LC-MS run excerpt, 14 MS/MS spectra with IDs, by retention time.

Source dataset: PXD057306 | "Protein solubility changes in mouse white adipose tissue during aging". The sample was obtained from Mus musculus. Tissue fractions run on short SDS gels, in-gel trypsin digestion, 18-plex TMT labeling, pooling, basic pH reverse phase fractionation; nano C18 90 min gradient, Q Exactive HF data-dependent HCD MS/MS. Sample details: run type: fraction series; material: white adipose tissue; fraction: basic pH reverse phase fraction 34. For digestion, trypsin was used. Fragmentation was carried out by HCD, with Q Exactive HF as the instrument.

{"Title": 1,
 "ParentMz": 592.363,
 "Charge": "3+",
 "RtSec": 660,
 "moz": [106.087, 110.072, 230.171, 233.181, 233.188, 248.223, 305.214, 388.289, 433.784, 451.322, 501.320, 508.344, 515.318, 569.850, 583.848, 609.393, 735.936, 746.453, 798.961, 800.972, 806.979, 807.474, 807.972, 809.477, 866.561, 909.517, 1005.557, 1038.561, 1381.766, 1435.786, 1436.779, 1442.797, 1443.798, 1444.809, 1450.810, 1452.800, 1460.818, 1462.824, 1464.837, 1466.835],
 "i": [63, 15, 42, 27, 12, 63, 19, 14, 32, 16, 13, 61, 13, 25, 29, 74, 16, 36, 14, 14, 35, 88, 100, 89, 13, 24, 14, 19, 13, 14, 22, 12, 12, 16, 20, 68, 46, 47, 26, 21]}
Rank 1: [TMTpro]-K[TMTpro]EYHTGK[TMTpro]
P(correct): 99%
Chemical formula: C62[13C]21H134N14[15N]6O21; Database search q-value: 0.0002
Interpreted peaks:
110.072	immonium H
305.214	whole tag
433.784	b2 2+
451.322	y1
508.344	y2
515.318	b3 2+
583.848	b4 2+
609.393	y3
746.453	y4
866.561	b2
909.517	y5
1038.561	y6

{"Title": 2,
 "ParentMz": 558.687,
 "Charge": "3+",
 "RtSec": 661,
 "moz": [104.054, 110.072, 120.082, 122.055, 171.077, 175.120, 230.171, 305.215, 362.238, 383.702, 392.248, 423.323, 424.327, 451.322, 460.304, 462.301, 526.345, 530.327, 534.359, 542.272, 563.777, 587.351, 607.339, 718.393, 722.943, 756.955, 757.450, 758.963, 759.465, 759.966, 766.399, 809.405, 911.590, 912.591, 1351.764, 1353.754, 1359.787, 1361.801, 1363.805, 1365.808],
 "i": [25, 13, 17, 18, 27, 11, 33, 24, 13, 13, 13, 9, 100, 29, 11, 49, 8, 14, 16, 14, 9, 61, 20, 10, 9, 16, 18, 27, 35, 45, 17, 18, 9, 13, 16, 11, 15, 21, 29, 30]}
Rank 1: [TMTpro]-STNPSK[TMTpro]K[TMTpro]
P(correct): 85%
Chemical formula: C55[13C]21H131N13[15N]6O21; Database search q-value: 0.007; Taxon: Mus musculus
Interpreted peaks:
305.215	whole tag
392.248	b1
451.322	y1
534.359	y4 2+
607.339	b3

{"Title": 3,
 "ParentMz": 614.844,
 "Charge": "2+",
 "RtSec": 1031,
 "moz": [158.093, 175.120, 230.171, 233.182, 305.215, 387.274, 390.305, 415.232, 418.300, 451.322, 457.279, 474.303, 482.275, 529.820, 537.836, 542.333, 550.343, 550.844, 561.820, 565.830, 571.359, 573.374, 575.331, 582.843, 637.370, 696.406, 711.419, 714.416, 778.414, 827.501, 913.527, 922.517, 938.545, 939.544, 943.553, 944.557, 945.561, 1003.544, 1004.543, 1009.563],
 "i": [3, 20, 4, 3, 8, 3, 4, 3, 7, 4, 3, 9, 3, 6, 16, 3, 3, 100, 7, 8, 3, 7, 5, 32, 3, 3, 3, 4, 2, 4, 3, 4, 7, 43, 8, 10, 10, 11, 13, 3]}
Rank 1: [TMTpro]-GM[Oxidation]M[Oxidation]VSLVR
P(correct): 90%
Chemical formula: C45[13C]7H94N12[15N]2O15S2; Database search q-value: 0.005; Taxon: Mus musculus
Interpreted peaks:
158.093	y1-NH3
175.120	y1
305.215	whole tag
387.274	y3
457.279	y4-NH3
474.303	y4
573.374	y5
582.843	precursor-CH4SO 2+
778.414	b5-CH4SO

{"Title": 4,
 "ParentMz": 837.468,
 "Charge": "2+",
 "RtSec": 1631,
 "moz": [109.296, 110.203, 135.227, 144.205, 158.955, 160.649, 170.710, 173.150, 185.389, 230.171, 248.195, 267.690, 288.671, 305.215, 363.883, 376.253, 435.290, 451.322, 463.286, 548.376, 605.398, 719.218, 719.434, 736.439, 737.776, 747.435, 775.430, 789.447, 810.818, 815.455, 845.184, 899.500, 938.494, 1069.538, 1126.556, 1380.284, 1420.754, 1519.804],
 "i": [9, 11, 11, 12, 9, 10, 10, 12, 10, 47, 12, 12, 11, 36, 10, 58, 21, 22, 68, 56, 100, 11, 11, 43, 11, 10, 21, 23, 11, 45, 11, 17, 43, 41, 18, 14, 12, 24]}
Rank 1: [TMTpro]-ASPSQYMGPK[TMTpro]
P(correct): 99%
Chemical formula: C62[13C]14H122N14[15N]4O21S; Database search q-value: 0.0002; Taxon: Mus musculus
Interpreted peaks:
305.215	whole tag
376.253	b1
435.290	a2
451.322	y1
463.286	b2
548.376	y2
605.398	y3
736.439	y4
747.435	a5
775.430	b5
899.500	y5
938.494	b6
1069.538	b7
1126.556	b8

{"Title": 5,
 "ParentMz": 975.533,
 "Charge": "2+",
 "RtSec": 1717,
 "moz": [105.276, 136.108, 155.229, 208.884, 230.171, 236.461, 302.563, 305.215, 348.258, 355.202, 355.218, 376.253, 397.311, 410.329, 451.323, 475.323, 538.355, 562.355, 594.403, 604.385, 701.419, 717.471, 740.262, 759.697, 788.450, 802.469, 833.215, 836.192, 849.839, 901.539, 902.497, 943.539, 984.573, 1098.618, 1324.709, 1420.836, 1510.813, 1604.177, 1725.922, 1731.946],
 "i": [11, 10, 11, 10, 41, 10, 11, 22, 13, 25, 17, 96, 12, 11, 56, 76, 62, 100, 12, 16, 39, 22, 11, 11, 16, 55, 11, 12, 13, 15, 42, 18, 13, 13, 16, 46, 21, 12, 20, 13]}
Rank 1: [TMTpro]-AVSPENM[Oxidation]VTYSK[TMTpro]
P(correct): 99%
Chemical formula: C73[13C]14H142N16[15N]4O27S; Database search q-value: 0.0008; Taxon: Mus musculus
Interpreted peaks:
305.215	whole tag
348.258	a1
376.253	b1
451.323	y1
475.323	b2
538.355	y2
562.355	b3
701.419	y3
788.450	b5
802.469	y4
901.539	y5
902.497	b6
943.539	precursor-CH4SO 2+
984.573	y6-CH4SO
1098.618	y7-CH4SO
1324.709	y9-CH4SO
1510.813	y11-CH4SO

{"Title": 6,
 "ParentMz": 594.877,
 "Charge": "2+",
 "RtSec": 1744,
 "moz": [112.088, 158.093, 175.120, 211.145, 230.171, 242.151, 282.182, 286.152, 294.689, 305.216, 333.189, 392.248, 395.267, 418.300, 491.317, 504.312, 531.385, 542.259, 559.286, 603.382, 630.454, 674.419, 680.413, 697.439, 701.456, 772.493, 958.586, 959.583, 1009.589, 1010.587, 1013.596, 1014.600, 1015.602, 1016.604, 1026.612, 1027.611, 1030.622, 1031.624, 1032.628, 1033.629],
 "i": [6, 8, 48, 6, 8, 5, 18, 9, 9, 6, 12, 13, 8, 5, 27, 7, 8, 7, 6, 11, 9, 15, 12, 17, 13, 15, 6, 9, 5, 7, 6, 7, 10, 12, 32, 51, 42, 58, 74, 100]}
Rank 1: [TMTpro]-GAAVALNIR
P(correct): 85%
Competing matches: [TMTpro]-SVPLALQR isolated at M+1, 10%
More than one peptide fits the precursor and some of the fragments.
Chemical formula: C46[13C]7H94N14[15N]2O14; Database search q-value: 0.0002
Interpreted peaks (top candidate):
112.088	immonium R-NH3
158.093	y1-NH3
175.120	y1
305.216	whole tag
504.312	b3
603.382	b4
674.419	b5

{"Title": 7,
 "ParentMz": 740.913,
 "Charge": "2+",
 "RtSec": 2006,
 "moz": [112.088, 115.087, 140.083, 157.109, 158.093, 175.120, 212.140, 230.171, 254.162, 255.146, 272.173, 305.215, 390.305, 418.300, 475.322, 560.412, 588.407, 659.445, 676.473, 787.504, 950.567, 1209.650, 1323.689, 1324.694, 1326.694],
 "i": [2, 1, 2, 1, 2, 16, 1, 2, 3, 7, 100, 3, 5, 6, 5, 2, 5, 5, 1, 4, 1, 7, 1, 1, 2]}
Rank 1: [TMTpro]-IGLAQYSGDPR
P(correct): 99%
Chemical formula: C59[13C]7H106N16[15N]2O20; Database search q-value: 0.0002; Taxon: Mus musculus
Interpreted peaks:
112.088	immonium R-NH3
157.109	y1-H2O
158.093	y1-NH3
175.120	y1
254.162	y2-H2O
255.146	y2-NH3
272.173	y2
305.215	whole tag
390.305	a1
418.300	b1
475.322	b2
560.412	a3
588.407	b3
659.445	b4
787.504	b5
950.567	b6
1209.650	b9

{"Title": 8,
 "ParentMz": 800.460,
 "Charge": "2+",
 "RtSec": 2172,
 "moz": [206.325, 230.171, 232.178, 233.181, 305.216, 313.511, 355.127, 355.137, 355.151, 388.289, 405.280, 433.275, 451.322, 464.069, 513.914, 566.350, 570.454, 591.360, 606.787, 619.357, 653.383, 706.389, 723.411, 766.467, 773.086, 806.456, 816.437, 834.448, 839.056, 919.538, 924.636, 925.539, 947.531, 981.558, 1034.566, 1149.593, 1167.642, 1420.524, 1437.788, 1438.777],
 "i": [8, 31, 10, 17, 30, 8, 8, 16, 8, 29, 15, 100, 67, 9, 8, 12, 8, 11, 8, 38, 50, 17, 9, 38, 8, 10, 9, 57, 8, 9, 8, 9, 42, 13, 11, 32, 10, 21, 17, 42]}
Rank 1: [TMTpro]-QWSQLSDK[TMTpro]
P(correct): 99%
Chemical formula: C59[13C]14H116N14[15N]4O21; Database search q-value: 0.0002; Taxon: Mus musculus
Interpreted peaks:
305.216	whole tag
405.280	a1
433.275	b1
451.322	y1
566.350	y2
591.360	a2
619.357	b2
653.383	y3
706.389	b3
766.467	y4
806.456	a4
816.437	b4-H2O
834.448	b4
919.538	a5
947.531	b5
981.558	y6
1034.566	b6
1149.593	b7
1167.642	y7

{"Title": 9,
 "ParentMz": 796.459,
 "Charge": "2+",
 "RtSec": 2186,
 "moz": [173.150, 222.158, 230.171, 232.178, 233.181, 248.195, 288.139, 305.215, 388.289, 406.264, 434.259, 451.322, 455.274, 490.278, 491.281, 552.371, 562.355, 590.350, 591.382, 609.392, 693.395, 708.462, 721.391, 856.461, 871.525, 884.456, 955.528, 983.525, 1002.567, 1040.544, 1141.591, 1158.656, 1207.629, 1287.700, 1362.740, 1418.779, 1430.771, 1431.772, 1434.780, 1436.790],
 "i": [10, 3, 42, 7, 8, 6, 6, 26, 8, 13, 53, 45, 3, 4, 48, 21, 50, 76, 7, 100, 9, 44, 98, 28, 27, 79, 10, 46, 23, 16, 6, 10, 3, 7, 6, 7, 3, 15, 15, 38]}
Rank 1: [TMTpro]-EGVMYVGTK[TMTpro]
P(correct): 99%
Chemical formula: C59[13C]14H120N12[15N]4O20S; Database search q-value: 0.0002; Taxon: Mus musculus
Interpreted peaks:
288.139	GVM internal
305.215	whole tag
406.264	a1
434.259	b1
451.322	y1
491.281	b2
552.371	y2
562.355	a3
590.350	b3
591.382	y3-H2O
609.392	y3
693.395	a4
708.462	y4
721.391	b4
856.461	a5
871.525	y5
884.456	b5
955.528	a6
983.525	b6
1002.567	y6
1040.544	b7
1141.591	b8
1158.656	y8

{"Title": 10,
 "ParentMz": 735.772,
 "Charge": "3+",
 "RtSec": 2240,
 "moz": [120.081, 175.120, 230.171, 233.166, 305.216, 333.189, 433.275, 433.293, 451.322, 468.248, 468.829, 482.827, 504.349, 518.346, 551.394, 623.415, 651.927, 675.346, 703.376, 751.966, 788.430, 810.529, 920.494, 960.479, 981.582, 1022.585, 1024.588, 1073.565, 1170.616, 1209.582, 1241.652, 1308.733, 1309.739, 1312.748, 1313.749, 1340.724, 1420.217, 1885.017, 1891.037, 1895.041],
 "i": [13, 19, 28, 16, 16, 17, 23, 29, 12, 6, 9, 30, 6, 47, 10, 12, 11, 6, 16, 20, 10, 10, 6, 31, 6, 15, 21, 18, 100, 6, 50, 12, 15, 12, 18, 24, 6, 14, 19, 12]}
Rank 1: [TMTpro]-QK[TMTpro]VAPLGAELQESAR
P(correct): 99%
Chemical formula: C84[13C]14H167N23[15N]4O29; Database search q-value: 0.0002; Taxon: Mus musculus
Interpreted peaks:
175.120	y1
305.216	whole tag
333.189	y3
433.275	b1
433.293	b2 2+
468.248	PLGAE internal
482.827	b3 2+
518.346	b4 2+
623.415	b6 2+
651.927	b7 2+
703.376	y6
751.966	b9 2+
960.479	y9
1073.565	y10
1170.616	y11
1241.652	y12
1340.724	y13

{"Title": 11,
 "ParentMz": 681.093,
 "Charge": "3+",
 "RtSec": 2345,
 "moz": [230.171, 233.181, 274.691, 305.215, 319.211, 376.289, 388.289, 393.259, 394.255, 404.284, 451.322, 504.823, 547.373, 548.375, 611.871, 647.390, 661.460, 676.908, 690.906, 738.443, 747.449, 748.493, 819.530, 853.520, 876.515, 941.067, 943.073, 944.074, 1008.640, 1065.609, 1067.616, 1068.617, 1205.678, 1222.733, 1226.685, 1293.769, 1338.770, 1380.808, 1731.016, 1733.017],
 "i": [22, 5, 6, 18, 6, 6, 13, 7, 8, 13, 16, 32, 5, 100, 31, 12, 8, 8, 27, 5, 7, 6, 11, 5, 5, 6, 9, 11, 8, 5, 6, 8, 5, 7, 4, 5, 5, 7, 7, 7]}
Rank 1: [TMTpro]-VK[TMTpro]GDVDASLPK[TMTpro]
P(correct): 99%
Chemical formula: C73[13C]21H160N16[15N]6O26; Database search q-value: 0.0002; Taxon: Mus musculus
Interpreted peaks:
274.691	y2 2+
305.215	whole tag
376.289	a1
404.284	b1
451.322	y1
504.823	b4 2+
548.375	y2
611.871	b6 2+
647.390	b7 2+
661.460	y3
690.906	b8 2+
738.443	b9-H2O 2+
747.449	b9 2+
748.493	y4
819.530	y5
1008.640	b4
1205.678	y9
1222.733	b6
1293.769	b7
1380.808	b8

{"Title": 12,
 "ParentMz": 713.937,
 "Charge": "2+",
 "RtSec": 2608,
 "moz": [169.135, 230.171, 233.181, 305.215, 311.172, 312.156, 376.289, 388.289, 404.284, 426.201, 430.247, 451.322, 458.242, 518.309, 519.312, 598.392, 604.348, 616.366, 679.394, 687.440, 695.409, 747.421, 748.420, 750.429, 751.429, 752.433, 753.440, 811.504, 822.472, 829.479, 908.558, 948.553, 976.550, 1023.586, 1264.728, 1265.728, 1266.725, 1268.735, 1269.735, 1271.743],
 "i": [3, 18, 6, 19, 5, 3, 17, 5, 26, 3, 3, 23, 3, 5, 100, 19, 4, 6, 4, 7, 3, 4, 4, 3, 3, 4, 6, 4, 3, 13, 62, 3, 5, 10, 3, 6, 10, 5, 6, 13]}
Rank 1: [TMTpro]-VDPVNFK[TMTpro]
P(correct): 98%
Chemical formula: C54[13C]14H109N11[15N]4O17; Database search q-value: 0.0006
Interpreted peaks:
305.215	whole tag
311.172	PVN internal
312.156	DPV internal
376.289	a1
404.284	b1
426.201	DPVN internal
451.322	y1
458.242	PVNF internal
519.312	b2
598.392	y2
616.366	b3
695.409	y3-NH3
811.504	y4
829.479	b5
908.558	y5
948.553	a6
976.550	b6
1023.586	y6

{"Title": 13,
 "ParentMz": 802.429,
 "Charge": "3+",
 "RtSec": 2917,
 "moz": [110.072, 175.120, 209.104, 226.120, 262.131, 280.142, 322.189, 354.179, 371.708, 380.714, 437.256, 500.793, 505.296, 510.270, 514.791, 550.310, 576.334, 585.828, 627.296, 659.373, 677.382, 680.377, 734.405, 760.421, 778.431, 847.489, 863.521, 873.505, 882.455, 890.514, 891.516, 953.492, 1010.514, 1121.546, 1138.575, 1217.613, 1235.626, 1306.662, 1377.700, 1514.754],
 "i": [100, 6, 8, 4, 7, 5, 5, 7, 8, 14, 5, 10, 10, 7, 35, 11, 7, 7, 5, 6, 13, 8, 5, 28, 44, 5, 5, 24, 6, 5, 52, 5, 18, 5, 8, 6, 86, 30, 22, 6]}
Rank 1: [TMTpro]-AEATTLHAAPQGAAMAVSTFR
P(correct): 99%
Chemical formula: C98[13C]7H170N28[15N]2O32S; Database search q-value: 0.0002; Taxon: Mus musculus
Interpreted peaks:
110.072	immonium H
175.120	y1
209.104	HA internal
226.120	PQ internal
280.142	HAA internal
322.189	y2
354.179	APQG internal
505.296	b2
510.270	y4
514.791	b7 2+
550.310	b8 2+
576.334	b3
585.828	b9 2+
659.373	b4-H2O
677.382	b4
680.377	y6
760.421	b5-H2O
778.431	b5
863.521	a6
873.505	b6-H2O
882.455	y8
891.516	b6
953.492	y9
1010.514	y10
1121.546	y11-NH3
1138.575	y11
1217.613	y12-H2O
1235.626	y12
1306.662	y13
1377.700	y14
1514.754	y15

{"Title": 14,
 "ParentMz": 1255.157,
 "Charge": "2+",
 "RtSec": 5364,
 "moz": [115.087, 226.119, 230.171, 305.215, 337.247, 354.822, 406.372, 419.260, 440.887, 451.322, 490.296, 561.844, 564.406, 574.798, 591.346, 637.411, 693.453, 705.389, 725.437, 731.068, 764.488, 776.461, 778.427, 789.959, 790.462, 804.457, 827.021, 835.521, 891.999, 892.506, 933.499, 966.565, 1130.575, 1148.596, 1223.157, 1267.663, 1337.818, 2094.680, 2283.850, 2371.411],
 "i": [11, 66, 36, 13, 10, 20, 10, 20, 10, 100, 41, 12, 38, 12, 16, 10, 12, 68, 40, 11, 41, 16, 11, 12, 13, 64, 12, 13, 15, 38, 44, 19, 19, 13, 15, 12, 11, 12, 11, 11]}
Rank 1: [TMTpro]-NATNVEQSFM[Oxidation]TMAAEIK[TMTpro]
P(correct): 95%
Chemical formula: C95[13C]14H179N23[15N]4O35S2; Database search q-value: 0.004; Taxon: Mus musculus
Interpreted peaks:
305.215	whole tag
419.260	b1
451.322	y1
490.296	b2
564.406	y2
591.346	b3
693.453	y3
705.389	b4
764.488	y4
776.461	a5
804.457	b5
835.521	y5
933.499	b6
966.565	y6
1130.575	b8-H2O
1148.596	b8
1223.157	precursor-CH4SO 2+